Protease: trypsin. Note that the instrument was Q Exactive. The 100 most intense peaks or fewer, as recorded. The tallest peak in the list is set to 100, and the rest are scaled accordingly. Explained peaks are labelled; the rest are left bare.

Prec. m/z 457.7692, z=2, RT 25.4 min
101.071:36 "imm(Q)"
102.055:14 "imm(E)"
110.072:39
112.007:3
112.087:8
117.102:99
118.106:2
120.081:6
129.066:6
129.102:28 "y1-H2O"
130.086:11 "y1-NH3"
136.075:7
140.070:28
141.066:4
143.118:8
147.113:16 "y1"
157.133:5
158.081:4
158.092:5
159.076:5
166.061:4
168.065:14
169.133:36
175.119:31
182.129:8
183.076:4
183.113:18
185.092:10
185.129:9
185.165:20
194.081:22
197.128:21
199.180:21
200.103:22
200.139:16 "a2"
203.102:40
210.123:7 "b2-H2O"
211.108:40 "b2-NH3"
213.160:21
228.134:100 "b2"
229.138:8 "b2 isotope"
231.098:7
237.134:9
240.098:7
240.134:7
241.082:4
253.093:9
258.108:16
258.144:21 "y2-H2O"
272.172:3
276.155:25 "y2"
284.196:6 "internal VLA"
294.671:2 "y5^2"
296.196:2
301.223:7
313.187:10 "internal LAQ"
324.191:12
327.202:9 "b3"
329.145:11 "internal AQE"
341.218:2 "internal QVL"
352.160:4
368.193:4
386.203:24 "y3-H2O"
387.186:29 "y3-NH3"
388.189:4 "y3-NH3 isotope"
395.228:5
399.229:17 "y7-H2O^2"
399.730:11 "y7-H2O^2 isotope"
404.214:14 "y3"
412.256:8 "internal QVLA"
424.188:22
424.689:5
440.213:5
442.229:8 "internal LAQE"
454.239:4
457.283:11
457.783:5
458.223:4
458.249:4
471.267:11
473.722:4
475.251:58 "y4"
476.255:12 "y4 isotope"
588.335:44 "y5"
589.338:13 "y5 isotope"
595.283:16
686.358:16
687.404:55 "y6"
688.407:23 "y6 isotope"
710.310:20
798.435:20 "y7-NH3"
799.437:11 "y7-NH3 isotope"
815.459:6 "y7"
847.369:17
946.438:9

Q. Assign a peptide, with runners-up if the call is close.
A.
#1 VQVLAQEK, near certain, 99%

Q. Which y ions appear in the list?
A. y1, y2, y3, y4, y5, y6 and y7.

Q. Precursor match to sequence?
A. The computed m/z is 457.7689; the error is therefore +0.6 ppm.

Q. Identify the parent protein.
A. ATPase (Synpcc7942_0260, Q31RM7), residues 808 to 815; number of other genes with the same peptide: 1.

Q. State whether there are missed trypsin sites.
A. It has none.